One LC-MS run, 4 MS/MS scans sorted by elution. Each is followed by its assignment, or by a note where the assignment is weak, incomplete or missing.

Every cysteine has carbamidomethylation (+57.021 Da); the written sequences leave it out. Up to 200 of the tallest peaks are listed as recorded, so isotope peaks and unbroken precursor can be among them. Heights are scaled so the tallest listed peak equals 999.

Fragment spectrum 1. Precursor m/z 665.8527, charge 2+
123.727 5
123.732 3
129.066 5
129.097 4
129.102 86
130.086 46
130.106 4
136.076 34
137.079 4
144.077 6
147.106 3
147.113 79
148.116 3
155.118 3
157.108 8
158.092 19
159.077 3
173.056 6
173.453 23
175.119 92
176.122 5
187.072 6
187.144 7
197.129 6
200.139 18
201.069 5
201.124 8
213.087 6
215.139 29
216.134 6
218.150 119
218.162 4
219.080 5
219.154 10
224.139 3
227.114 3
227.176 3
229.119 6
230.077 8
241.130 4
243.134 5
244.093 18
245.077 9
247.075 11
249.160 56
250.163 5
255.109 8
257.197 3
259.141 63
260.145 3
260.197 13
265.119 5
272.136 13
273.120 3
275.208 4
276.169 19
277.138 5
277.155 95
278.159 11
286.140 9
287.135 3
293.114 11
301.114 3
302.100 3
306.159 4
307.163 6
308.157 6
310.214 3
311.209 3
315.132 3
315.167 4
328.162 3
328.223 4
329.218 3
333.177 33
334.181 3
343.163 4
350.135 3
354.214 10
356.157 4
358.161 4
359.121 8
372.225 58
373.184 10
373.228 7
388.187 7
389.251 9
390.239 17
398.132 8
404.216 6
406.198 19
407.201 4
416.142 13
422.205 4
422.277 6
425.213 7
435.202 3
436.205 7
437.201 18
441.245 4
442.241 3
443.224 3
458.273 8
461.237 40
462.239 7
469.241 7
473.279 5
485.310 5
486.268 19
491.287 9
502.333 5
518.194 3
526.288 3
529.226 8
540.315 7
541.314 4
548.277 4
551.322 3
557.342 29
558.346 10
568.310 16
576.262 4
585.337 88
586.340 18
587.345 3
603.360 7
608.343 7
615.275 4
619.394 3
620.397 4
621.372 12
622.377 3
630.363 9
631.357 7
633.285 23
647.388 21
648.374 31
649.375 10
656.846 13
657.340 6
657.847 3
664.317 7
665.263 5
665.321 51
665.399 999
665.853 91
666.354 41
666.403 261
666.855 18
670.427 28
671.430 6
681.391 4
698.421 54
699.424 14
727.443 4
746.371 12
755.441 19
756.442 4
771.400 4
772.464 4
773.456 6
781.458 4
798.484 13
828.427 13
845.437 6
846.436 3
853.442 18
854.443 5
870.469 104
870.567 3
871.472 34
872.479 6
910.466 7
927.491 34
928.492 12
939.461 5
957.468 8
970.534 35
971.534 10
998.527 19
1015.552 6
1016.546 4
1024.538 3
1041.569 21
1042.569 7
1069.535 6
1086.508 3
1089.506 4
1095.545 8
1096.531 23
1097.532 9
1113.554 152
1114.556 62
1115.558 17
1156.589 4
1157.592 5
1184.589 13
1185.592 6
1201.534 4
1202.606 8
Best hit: RDTLVIGN[Deamidated]GADAK - secure, 99%
Chemical formula: C55H95N17O21
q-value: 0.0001
Annotated peaks: 129.07 int(GA), 129.10 y1-H2O, 130.09 y1-NH3, 130.11 y1-H2O+i, 147.11 y1, 148.12 y1+i, 159.08 int(AD-CO), 173.06 int(GN[Deamidated]), 187.07 int(AD), 187.14 int(TL-CO), 197.13 int(TL-H2O), 200.14 y2-H2O, 201.12 y2-NH3, 215.14 int(TL), 218.15 y2, 219.15 y2+i, 230.08 int(GN[Deamidated]G), 244.09 int(N[Deamidated]GA), 255.11 b2-NH3, 272.14 b2, 286.14 int(IGN[Deamidated]), 301.11 int(GN[Deamidated]GA), 315.13 int(GADA), 315.17 y3-H2O, 333.18 y3, 334.18 y3+i, 343.16 int(IGN[Deamidated]G), 356.16 b3-NH3, 359.12 int(N[Deamidated]GAD), 373.18 b3, 404.22 y4, 443.22 y5-H2O, 458.27 a4, 461.24 y5, 462.24 y5+i, 469.24 b4-NH3, 486.27 b4, 548.28 b11-H2O^2, 557.34 a5, 558.35 a5+i, 568.31 b5-NH3, 576.26 y6, 585.34 b5, 586.34 b5+i, 587.35 b5+2i, 615.28 y7-H2O, 633.29 y7, 656.85 precursor-H2O^2, 665.85 precursor^2, 666.35 precursor^2+i, 666.86 precursor^2+2i, 670.43 a6, 671.43 a6+i, 681.39 b6-NH3, 698.42 b6, 699.42 b6+i, 727.44 a7, 746.37 y8, 755.44 b7, 756.44 b7+i, 845.44 y9, 846.44 y9+i, 853.44 b8-NH3, 854.44 b8-NH3+i, 870.47 b8, 871.47 b8+i, 872.48 b8+2i, 910.47 b9-NH3, 927.49 b9, 928.49 b9+i, 970.53 a10, 971.53 a10+i, 998.53 b10, 1041.57 y11-H2O, 1042.57 y11-H2O+i, 1095.55 b11-H2O, 1096.53 b11-NH3, 1097.53 b11-NH3+i, 1113.55 b11, 1114.56 b11+i, 1115.56 b11+2i, 1156.59 y12-H2O, 1157.59 y12-H2O+i, 1184.59 b12, 1185.59 b12+i

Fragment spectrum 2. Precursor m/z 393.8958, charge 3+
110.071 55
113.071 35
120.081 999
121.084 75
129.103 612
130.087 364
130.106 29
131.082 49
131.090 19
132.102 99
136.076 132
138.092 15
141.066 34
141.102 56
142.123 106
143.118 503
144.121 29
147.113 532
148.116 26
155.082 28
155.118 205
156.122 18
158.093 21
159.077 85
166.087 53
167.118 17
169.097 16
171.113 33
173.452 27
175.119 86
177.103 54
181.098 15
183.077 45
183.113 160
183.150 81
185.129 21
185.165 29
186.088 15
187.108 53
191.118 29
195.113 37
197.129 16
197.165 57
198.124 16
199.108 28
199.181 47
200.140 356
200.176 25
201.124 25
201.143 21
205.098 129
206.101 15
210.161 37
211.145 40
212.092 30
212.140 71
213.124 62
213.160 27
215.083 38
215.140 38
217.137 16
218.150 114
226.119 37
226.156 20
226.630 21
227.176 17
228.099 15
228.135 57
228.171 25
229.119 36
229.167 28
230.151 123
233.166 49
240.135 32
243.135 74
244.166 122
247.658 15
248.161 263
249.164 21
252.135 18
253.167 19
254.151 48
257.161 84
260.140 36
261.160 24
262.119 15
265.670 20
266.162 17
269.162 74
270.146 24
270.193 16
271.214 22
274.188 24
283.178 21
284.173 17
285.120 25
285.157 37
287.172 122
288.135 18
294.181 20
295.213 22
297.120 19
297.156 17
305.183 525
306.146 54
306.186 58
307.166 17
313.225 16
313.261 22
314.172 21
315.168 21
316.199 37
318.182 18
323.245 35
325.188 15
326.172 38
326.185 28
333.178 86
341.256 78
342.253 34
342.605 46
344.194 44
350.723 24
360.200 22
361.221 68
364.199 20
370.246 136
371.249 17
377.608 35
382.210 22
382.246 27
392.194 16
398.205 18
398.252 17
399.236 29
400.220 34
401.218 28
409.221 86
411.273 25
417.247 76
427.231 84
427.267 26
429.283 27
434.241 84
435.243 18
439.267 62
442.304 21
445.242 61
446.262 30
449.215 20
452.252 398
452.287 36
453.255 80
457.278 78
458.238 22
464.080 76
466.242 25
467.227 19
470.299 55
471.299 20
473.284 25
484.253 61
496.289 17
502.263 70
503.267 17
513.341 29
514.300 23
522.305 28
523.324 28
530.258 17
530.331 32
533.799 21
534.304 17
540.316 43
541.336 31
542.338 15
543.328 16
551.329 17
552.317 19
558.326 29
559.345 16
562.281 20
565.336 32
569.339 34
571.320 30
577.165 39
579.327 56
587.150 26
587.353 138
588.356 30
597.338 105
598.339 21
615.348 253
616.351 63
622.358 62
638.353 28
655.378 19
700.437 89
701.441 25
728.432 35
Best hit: LGK[Methyl]GSTGLFGTK - favoured, 75%
Annotated peaks: 120.08 imm(F), 121.08 imm(F)+i, 129.10 y1-H2O, 130.09 y1-NH3, 130.11 y1-H2O+i, 131.08 int(TG-CO), 131.09 y1-NH3+i, 141.07 int(TG-H2O), 143.12 a2, 144.12 a2+i, 147.11 y1, 148.12 y1+i, 159.08 int(TG), 171.11 b2, 177.10 int(FG-CO), 200.14 int(GK[Methyl]), 201.14 int(GK[Methyl])+i, 205.10 int(FG), 206.10 int(FG)+i, 226.63 y4^2, 230.15 y2-H2O, 233.17 int(LF-CO), 248.16 y2, 249.16 y2+i, 257.16 int(GK[Methyl]G), 261.16 int(LF), 287.17 y3-H2O, 288.14 int(FGT-H2O), 295.21 b3-H2O, 305.18 y3, 306.15 int(FGT), 306.19 y3+i, 313.23 b3, 318.18 int(GLF), 342.25 a4, 344.19 int(GK[Methyl]GS), 370.25 b4, 371.25 b4+i, 429.28 a5, 434.24 y4-H2O, 435.24 y4-H2O+i, 439.27 b5-H2O, 452.25 y4, 453.26 y4+i, 457.28 b5, 496.29 y10-H2O^2, 530.33 a6, 533.80 y11^2, 534.30 y11^2+i, 540.32 b6-H2O, 558.33 b6, 565.34 y5, 587.35 a7, 588.36 a7+i, 597.34 b7-H2O, 598.34 b7-H2O+i, 615.35 b7, 616.35 b7+i, 622.36 y6, 700.44 a8, 701.44 a8+i, 728.43 b8

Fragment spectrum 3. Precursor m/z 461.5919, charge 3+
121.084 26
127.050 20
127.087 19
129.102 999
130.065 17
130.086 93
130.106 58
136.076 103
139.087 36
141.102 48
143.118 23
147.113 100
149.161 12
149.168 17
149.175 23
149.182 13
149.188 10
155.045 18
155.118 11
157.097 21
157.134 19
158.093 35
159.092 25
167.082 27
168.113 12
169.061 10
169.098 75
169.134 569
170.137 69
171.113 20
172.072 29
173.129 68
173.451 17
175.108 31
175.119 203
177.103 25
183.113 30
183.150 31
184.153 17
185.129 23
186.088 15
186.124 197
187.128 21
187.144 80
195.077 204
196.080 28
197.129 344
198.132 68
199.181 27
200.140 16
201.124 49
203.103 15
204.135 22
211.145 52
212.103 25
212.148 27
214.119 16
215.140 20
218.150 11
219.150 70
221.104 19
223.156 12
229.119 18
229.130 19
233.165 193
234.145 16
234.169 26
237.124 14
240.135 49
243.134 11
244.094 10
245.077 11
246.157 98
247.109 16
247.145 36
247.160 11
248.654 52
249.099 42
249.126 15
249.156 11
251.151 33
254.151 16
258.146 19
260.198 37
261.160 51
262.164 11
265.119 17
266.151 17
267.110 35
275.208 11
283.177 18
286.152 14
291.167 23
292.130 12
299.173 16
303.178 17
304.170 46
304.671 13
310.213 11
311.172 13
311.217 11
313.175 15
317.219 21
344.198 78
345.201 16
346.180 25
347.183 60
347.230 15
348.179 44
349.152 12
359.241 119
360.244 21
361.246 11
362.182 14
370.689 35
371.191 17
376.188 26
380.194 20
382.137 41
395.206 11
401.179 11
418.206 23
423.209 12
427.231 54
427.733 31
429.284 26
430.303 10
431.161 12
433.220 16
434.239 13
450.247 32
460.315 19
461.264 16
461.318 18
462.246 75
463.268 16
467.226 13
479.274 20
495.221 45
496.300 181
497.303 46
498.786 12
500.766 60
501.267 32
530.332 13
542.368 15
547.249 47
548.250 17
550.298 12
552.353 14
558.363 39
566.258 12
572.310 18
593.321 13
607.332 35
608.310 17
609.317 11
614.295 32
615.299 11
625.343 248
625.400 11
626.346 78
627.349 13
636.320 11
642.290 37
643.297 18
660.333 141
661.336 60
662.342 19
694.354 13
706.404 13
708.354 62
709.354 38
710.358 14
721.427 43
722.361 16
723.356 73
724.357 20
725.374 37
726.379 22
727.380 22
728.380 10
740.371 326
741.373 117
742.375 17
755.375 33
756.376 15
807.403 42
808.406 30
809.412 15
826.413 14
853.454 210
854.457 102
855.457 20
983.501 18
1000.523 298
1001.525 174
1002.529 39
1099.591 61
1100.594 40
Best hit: GKPVFLDEHLAR selected as M+1 - secure, 99%
Chemical formula: C63H100N18O17
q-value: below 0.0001
Annotated peaks: 158.09 y1-NH3, 168.11 b2-H2O, 169.10 b2-NH3, 175.12 y1, 183.11 b4-NH3^2, 186.12 b2, 187.13 b2+i, 229.13 y2-NH3, 246.16 y2, 247.16 y2+i, 248.65 y4^2, 249.16 y4^2+i, 266.15 b3-NH3, 283.18 b3, 304.17 y5-H2O^2, 304.67 y5-H2O^2+i, 313.18 y5^2, 344.20 int(PVF), 345.20 int(PVF)+i, 359.24 y3, 360.24 y3+i, 361.25 y3+2i, 362.18 int(EHL-H2O), 370.69 y6^2, 371.19 y6^2+i, 376.19 int(FLD), 380.19 int(EHL), 382.14 int(DEH), 427.23 y7^2, 427.73 y7^2+i, 479.27 y4-NH3, 495.22 int(LDEH), 496.30 y4, 497.30 y4+i, 500.77 y8^2, 501.27 y8^2+i, 550.30 y9^2, 572.31 int(PVFLD), 607.33 y5-H2O, 625.34 y5, 626.35 y5+i, 627.35 y5+2i, 722.36 y6-H2O, 740.37 y6, 741.37 y6+i, 742.38 y6+2i, 853.45 y7, 854.46 y7+i, 855.46 y7+2i, 983.50 y8-NH3, 1000.52 y8, 1001.53 y8+i, 1002.53 y8+2i, 1099.59 y9, 1100.59 y9+i

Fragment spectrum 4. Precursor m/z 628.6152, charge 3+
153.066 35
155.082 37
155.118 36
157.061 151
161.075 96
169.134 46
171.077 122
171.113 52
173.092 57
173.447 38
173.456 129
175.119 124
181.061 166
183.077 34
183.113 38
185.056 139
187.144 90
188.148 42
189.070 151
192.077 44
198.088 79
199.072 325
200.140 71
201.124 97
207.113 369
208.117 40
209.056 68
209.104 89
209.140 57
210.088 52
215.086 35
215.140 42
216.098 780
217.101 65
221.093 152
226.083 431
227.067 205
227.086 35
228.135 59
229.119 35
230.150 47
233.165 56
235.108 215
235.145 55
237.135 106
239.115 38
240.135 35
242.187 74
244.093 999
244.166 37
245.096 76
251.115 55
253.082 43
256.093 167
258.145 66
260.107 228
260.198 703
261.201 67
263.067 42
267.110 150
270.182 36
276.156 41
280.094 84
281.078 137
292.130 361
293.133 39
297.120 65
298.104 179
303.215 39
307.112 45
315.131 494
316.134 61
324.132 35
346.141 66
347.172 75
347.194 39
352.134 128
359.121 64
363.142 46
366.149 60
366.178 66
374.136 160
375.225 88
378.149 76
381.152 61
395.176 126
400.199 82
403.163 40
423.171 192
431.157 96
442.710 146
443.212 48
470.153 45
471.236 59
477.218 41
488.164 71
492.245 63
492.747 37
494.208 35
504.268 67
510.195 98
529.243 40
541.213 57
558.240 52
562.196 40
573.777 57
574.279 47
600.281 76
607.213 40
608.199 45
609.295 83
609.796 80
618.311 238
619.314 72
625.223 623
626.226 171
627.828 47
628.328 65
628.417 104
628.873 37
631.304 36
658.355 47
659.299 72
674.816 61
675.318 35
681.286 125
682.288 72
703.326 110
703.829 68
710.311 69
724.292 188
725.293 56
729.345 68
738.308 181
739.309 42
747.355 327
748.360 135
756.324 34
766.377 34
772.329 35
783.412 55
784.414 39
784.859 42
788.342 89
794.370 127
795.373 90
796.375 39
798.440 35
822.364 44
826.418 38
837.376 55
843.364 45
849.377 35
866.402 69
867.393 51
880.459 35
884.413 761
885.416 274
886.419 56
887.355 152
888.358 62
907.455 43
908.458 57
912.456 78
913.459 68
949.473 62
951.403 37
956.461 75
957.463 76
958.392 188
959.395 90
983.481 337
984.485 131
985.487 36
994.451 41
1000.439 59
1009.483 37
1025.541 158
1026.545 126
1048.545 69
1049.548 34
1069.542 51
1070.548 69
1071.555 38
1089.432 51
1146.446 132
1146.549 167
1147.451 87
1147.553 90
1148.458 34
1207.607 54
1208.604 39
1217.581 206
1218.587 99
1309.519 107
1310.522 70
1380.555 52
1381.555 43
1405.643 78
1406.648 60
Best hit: NEAYGMAYVHENEDIK selected as M+1 - secure, 99%
Chemical formula: C81H119N21O29S
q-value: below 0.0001
Annotated peaks: 161.08 int(GM-CO), 189.07 int(GM), 201.12 int(DI-CO), 207.11 int(AY-CO), 208.12 int(AY-CO)+i, 209.14 int(VH-CO), 216.10 a2, 217.10 a2+i, 221.09 int(YG), 226.08 b2-H2O, 227.07 b2-NH3, 227.09 b2-H2O+i, 229.12 int(DI), 235.11 int(AY), 237.14 int(VH), 239.12 int(HE-CO), 242.19 y2-H2O, 244.09 b2, 245.10 b2+i, 260.11 int(GMA), 260.20 y2, 261.20 y2+i, 267.11 int(HE), 292.13 int(AYG), 293.13 int(AYG)+i, 297.12 b3-H2O, 298.10 b3-NH3, 315.13 b3, 316.13 b3+i, 352.13 int(YGM), 359.12 int(NED), 363.14 int(HEN-H2O), 366.15 int(MAY), 366.18 int(VHE), 375.23 y3, 381.15 int(HEN), 400.20 int(YVH), 423.17 int(AYGM), 442.71 y7^2, 443.21 y7^2+i, 471.24 int(AYVH), 488.16 int(ENED), 492.25 y8^2, 492.75 y8^2+i, 504.27 y4, 510.20 int(HENE), 529.24 int(YVHE), 573.78 y9^2, 574.28 y9^2+i, 609.30 y10^2, 609.80 y10^2+i, 618.31 y5, 619.31 y5+i, 674.82 y11^2, 675.32 y11^2+i, 681.29 b12-H2O^2, 703.33 y12^2, 703.83 y12^2+i, 729.35 y6-H2O, 747.36 y6, 748.36 y6+i, 784.86 y13^2, 866.40 y7-H2O, 867.39 y7-NH3, 884.41 y7, 885.42 y7+i, 886.42 y7+2i, 983.48 y8, 984.49 y8+i, 985.49 y8+2i, 1146.55 y9, 1147.55 y9+i, 1217.58 y10, 1218.59 y10+i, 1405.64 y12, 1406.65 y12+i

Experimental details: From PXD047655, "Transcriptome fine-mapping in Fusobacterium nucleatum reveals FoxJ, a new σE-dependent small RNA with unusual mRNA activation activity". The specimen is from Fusobacterium nucleatum subsp. nucleatum ATCC 23726. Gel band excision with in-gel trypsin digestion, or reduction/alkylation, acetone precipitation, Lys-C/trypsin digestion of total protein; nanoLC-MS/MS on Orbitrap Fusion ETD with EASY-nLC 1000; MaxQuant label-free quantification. Recorded for this sample: strain: ATCC 23726; material: cells; genome: NZ_CP028109.1. The protein sample was treated with trypsin for digestion. Spectra were recorded on Orbitrap Fusion using HCD fragmentation.